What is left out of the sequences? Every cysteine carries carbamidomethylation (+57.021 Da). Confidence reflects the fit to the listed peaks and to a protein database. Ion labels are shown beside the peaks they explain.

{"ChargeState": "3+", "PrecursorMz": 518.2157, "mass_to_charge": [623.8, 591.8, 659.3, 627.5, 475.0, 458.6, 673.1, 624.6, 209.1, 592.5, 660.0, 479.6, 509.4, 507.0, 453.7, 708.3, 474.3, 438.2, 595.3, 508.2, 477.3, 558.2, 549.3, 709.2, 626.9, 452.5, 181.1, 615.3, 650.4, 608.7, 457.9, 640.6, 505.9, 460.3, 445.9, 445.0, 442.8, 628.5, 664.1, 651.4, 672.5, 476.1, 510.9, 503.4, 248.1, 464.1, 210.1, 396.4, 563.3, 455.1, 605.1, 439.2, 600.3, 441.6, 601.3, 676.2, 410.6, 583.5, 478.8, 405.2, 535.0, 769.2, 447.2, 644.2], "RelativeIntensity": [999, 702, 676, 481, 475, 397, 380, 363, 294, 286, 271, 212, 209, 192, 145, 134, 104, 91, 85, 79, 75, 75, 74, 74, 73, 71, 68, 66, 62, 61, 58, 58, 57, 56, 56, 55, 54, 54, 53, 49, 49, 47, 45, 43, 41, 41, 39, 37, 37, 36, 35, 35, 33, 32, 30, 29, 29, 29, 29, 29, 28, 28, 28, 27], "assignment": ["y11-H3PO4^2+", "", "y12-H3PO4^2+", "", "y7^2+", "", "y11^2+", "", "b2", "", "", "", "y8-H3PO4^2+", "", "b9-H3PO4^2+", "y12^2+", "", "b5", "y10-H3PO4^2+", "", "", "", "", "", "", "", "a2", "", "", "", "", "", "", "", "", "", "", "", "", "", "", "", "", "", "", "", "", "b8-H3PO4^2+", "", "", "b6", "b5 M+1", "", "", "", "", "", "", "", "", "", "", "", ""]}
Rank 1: HAGGDS[Phospho]QRDVM[Oxidation]QR
Conf.: 0.99
Mods: phosphorylation on S6 and oxidation on M11
Elemental formula: C56H94N23O25PS
Calculated mass: 1551.6250 Da
Matched intensity: 42%
Cleavages seen: 4 of 12
Organism: Mus musculus

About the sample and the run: The sample is from Mus musculus. The sample: strain: JAWS II; extract: TiO2 phosphopeptide enrichment. The spectra were recorded on LTQ Orbitrap Elite. MS2 resolution: low (0.5 m/z tolerance).